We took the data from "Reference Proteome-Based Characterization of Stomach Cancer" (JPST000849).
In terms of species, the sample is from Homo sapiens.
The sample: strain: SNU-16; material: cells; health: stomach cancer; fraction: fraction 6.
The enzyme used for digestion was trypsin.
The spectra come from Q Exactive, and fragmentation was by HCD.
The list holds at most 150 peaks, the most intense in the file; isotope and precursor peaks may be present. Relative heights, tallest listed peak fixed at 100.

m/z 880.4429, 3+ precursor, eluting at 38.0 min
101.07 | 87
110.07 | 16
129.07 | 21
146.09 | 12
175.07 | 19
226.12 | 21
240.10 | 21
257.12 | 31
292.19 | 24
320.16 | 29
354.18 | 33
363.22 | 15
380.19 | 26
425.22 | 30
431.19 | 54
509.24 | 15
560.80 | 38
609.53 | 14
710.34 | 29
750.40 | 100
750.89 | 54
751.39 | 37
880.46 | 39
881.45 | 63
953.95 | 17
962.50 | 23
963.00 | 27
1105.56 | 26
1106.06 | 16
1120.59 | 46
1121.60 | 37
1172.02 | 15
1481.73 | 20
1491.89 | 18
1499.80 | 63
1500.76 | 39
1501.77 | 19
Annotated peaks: y2 +HK[+8.0142] (292.19), y3 +A (363.22), y10(2+) (560.80), y14 (1499.80), y14(2+) (750.40), y18(2+) (962.50), b2 +SS (175.07), b4 +QQ (431.19), QP internal (226.12), QQ internal (257.12), QQP internal (354.18), PPGQ internal (380.19), PQQA internal (425.22), imm. Q (101.07), imm. H (110.07), y18(2+) M+1 (963.00)
Match: SSQQPSTPQQAPPGQPQQGTFVAHK[+8.0142], 0.90
Modifications: a heavy SILAC label on K25; Calculated mass: 2638.2979 Da; Precursor mass error: +3.4 ppm; Bond coverage: 7 of 24; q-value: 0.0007; Protein's organism: Homo sapiens; Residues the ladder does not order: P5-T7, P8-A11, P12-Q15, P16-V22, H24-K25